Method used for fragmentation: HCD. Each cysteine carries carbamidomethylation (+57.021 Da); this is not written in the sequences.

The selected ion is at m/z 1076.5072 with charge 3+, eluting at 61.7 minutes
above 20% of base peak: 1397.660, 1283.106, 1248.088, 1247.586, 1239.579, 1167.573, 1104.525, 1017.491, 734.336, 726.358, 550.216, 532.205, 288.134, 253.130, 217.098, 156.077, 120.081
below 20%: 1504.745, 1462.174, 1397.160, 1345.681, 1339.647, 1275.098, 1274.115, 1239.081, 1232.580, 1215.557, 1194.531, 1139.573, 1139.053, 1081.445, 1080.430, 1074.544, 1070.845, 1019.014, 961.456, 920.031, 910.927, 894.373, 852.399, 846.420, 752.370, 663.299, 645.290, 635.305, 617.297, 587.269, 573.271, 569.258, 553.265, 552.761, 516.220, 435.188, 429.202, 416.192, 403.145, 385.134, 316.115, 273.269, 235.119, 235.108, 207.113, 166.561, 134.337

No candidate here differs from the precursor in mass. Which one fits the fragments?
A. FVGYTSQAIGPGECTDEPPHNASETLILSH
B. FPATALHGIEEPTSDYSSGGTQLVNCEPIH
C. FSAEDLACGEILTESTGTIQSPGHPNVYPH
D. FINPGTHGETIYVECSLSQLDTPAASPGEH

The peptide is FSAEDLACGEILTESTGTIQSPGHPNVYPH (C). b and y ions matched: 1 for A, 2 for B, 26 for C and 2 for D.

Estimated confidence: 0.99
Peak annotations: 120.081 -> immonium F, 156.077 -> y1, 207.113 -> a2, 217.098 -> b2-H2O, 235.108 -> b2, 235.119 -> y2-H2O, 253.130 -> y2, 288.134 -> b3-H2O, 316.115 -> internal-AED, 403.145 -> internal-SAED, 416.192 -> y3, 435.188 -> b4, 532.205 -> b5-H2O, 550.216 -> b5, 552.761 -> y10++, 553.265 -> y10++ isotope, 635.305 -> a6, 645.290 -> b6-H2O, 663.299 -> b6, 726.358 -> y6, 734.336 -> b7, 752.370 -> y14++, 846.420 -> y16++, 894.373 -> b8, 910.927 -> y17++, 961.456 -> y18++, 1017.491 -> y9, 1074.544 -> y20++, 1080.430 -> b10, 1104.525 -> y10, 1139.053 -> y21++, 1167.573 -> y22++, 1215.557 -> y11-NH3, 1232.580 -> y11, 1239.081 -> y23-NH3++, 1239.579 -> y23-NH3++ isotope, 1247.586 -> y23++, 1248.088 -> y23++ isotope, 1274.115 -> y24-H2O++, 1283.106 -> y24++, 1339.647 -> y25++, 1397.160 -> y26++, 1397.660 -> b27-H2O++